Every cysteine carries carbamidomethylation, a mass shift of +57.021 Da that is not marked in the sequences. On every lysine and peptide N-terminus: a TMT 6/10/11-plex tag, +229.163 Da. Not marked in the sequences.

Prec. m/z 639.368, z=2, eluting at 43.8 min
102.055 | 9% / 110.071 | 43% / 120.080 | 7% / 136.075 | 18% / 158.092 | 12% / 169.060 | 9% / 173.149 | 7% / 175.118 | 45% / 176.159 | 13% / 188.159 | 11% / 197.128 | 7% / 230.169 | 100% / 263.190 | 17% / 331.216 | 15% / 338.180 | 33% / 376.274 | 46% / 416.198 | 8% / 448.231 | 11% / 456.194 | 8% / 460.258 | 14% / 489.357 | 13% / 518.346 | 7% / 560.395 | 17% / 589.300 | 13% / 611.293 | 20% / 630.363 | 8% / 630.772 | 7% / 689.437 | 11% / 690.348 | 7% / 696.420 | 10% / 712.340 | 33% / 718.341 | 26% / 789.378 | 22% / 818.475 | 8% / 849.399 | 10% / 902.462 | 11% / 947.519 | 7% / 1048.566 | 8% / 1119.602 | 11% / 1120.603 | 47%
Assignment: TEEEALK [99%]
Theoretical neutral mass: 1276.7280 Da; Share of listed intensity explained: 45%; Bond coverage: 6 of 6; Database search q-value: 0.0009; Measured neutral mass: 1276.721 Da
Fragment matches: 376.274 is y1; 489.357 is y2; 560.395 is y3; 689.437 is y4; 818.475 is y5; 947.519 is y6; 331.216 is b1; 460.258 is b2; 589.300 is b3; 718.341 is b4; 789.378 is b5; 902.462 is b6; 690.348 is a4; 630.363 is parent-H2O(2+); 102.055 is imm. E; 230.169 is whole tag

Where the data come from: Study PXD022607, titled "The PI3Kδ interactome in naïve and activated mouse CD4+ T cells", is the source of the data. The biological material was derived from Mus musculus. Sample conditions: material: CD4+ T cell blasts; extract: streptavidin affinity purification; mixed: p110δ-AviTag vs control pull-down, unstimulated vs TCR-stimulated. Digest: trypsin. Spectra were acquired by HCD fragmentation; the instrument was Q Exactive Plus.